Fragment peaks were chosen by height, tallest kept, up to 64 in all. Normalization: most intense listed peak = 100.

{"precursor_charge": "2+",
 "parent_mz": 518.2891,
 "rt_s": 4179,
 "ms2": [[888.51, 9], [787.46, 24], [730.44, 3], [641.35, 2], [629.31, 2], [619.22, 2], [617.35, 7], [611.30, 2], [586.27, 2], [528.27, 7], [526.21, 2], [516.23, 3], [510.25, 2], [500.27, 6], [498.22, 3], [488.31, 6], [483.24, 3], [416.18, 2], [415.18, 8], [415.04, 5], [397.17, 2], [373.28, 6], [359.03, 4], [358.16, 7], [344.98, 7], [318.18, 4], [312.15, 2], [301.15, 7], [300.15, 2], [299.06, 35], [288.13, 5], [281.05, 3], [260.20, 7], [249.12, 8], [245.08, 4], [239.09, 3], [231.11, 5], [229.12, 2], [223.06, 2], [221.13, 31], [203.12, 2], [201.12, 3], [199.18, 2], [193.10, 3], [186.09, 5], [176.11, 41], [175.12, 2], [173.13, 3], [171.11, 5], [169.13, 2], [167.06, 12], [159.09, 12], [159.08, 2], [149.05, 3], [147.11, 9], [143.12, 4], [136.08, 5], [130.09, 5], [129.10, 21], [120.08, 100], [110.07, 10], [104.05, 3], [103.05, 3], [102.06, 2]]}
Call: FTGLEDLLK, 0.99
PTMs: none; Monoisotopic mass: 1034.5648 Da; Bonds covered: 8 of 8; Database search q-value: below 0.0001; Source protein: E3 SUMO-protein ligase RanBP2 (Nup358, A0A0B4K7J2); Protein positions: 895-903; Organism: Drosophila melanogaster; Measured neutral mass: 1034.564 Da
Interpreted peaks: 147.11: y1 | 260.20: y2 | 373.28: y3 | 488.31: y4 | 617.35: y5 | 730.44: y6 | 787.46: y7 | 888.51: y8 | 249.12: b2 | 129.10: y1-H2O | 130.09: y1-NH3 | 231.11: b2-H2O | 288.13: b3-H2O | 221.13: a2 | 143.12: internal-GL-CO | 159.08: internal-TG | 171.11: internal-GL | 201.12: internal-DL-CO | 229.12: internal-DL | 245.08: internal-ED | 300.15: internal-GLE | 358.16: internal-LED | 415.18: internal-GLED | 102.06: imm E | 120.08: imm F

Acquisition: The sample was taken from Drosophila melanogaster. Enzyme: trypsin. MS2 spectra: HCD, acquired on Q Exactive.